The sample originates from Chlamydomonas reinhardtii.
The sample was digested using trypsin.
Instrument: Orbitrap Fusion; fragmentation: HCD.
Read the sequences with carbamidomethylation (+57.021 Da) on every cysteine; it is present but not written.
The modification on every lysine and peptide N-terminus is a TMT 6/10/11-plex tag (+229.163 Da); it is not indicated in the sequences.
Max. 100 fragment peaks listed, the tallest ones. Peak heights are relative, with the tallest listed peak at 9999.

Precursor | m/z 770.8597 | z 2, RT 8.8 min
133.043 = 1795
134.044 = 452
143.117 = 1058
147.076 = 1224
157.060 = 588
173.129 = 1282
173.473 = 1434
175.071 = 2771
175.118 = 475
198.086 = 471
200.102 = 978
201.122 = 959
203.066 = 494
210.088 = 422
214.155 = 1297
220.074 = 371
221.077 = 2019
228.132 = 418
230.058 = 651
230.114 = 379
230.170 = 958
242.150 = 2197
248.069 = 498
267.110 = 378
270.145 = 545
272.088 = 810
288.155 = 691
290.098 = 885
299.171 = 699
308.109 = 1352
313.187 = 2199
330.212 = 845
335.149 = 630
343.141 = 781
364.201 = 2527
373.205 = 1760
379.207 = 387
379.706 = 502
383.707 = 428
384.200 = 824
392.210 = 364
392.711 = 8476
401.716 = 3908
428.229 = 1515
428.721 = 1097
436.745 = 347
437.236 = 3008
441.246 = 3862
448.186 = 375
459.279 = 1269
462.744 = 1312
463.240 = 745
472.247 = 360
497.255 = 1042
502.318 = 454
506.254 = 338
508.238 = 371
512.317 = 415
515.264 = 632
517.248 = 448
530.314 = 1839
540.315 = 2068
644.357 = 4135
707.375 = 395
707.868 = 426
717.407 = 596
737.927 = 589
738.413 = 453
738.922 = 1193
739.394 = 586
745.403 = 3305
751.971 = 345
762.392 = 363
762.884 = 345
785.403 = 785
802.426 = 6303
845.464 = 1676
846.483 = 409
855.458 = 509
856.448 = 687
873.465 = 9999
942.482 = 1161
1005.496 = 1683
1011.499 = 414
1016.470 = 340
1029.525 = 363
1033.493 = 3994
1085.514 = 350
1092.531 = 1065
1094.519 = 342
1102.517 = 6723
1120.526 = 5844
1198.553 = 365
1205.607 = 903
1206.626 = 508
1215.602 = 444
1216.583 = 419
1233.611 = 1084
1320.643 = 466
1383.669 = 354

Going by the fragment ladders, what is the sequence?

The precursor at m/z 770.8597 with charge 2+ has a neutral mass of 1539.705 Da.

The y series goes from the C-terminus, and its starting value is water plus a proton (19.018):
y1 134.044: +115.026 = D
y2 221.077: +87.033 = S
y3 308.109: +87.032 = S
Subtracting the last y ion from MH+: 1232.60 = a gap of unknown composition

From the N-terminus, the b series, with one proton (1.007) as its origin:
b2 459.279: +458.272 = a gap that fits Q + T, after taking off the terminal +229.16 (order open)
b3 530.314: +71.035 = A
b4 644.357: +114.043 = N
b5 745.403: +101.046 = T
b6 802.426: +57.023 = G
b7 873.465: +71.039 = A
b8 1033.493: +160.028 = C(+57.02)
b9 1120.526: +87.033 = S
b10 1233.611: +113.085 = L/I
b11 1320.643: +87.032 = S
(MH+ - H2O) less the final b ion: 202.06 = a gap that fits A + M, or D + S (order open)

Putting the steps together: (458.272 Da)ANTGACSLSSD. This is not a full sequence. L = Leu or Ile.

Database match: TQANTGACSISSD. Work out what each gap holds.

458.272: [+229.1629]-TQ, 458.269 by calculation
Whole peptide: calculated 1539.704 Da, measured 1539.705.

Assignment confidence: almost certain
What each peak is:
mz,ion
134.044,y1
221.077,y2
308.109,y3
459.279,b2
530.314,b3
644.357,b4
745.403,b5
802.426,b6
873.465,b7
1033.493,b8
1120.526,b9
1233.611,b10
1320.643,b11
203.066,y2-H2O
290.098,y3-H2O
785.403,b6-NH3
855.458,b7-H2O
1016.470,b8-NH3
1102.517,b9-H2O
1215.602,b10-H2O
1216.583,b10-NH3
502.318,a3
717.407,a5
845.464,a7
1005.496,a8
1092.531,a9
147.076,int. SS-CO
157.060,int. SS-H2O
173.129,int. SI-CO
175.071,int. SS
200.102,int. QA
201.122,int. SI
220.074,int. CS-CO
230.058,int. CS-H2O
230.114,int. TGA
248.069,int. CS
270.145,int. SIS-H2O
288.155,int. SIS
448.186,int. CSIS
133.043,Imm-C(cam)
230.170,tag ion